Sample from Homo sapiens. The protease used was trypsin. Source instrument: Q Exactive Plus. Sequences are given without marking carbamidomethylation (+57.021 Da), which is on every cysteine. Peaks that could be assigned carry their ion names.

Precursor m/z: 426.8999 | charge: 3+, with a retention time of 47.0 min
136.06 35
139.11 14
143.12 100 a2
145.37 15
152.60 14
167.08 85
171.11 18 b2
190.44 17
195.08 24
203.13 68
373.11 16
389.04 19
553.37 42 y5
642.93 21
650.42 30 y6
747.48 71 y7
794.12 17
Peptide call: AVPS[Phospho]PPPPPIVK
Match probability: 90%
Alternative assignments: nothing close
Mods: phosphorylation on S4; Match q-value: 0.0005; Protein: Unconventional myosin-XVB (MYO15B, Q96JP2); Organism: Homo sapiens; Measured neutral mass: 1277.678 Da